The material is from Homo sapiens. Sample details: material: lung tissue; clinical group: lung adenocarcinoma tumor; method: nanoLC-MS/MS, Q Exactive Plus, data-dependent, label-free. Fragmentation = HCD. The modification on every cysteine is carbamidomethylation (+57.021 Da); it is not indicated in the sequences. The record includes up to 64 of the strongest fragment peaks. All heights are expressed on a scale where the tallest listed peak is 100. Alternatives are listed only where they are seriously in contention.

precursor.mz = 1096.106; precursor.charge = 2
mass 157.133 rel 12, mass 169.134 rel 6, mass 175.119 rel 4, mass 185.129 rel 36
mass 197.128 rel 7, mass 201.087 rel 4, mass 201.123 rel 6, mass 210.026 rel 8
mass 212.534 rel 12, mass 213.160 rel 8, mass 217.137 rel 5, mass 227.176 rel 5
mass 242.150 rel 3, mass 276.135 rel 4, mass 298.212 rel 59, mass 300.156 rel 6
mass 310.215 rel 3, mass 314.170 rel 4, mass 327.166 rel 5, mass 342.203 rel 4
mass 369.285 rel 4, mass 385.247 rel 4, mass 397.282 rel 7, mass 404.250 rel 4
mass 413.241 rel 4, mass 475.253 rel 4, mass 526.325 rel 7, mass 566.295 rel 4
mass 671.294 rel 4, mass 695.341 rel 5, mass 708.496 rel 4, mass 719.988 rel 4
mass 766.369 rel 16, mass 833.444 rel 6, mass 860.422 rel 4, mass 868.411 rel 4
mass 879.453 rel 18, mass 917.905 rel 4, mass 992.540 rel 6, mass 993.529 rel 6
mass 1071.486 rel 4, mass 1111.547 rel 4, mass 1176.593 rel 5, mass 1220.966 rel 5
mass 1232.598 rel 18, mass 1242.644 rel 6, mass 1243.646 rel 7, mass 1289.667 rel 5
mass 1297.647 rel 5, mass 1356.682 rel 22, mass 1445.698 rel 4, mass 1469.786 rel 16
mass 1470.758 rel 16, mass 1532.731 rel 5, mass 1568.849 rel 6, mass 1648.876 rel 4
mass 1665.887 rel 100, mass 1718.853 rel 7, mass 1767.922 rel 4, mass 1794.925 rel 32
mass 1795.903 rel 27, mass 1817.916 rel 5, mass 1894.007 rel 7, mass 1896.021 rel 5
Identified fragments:
1665.887 y14
298.212 b3
185.129 b2
1794.925 y15
1356.682 y11
879.453 y7
1469.786 y12
766.369 y6
157.133 a2
213.160 internal LV
1894.007 y16
397.282 b4
197.128 internal PV
526.325 b5
1243.646 y10 iso1
833.444 y14^2
1242.644 y10
169.134 internal PV-CO
1568.849 y13
992.540 y8
227.176 internal LL
695.341 y5
342.203 internal LVE
314.170 internal LAE
1648.876 y14-NH3
201.087 internal AE
369.285 a4
566.295 y4
310.215 internal PVI
Candidate sequences:
* ALLVEPVINSYLLAERDLY [high]
Chemical formula: C102H163N23O30
Explained intensity: 66%
Protein match: Protein-glutamine gamma-glutamyltransferase 2 (TGM2, P21980)
Residues whose order the peaks leave open: A1-L2, S10-Y11, R16-Y19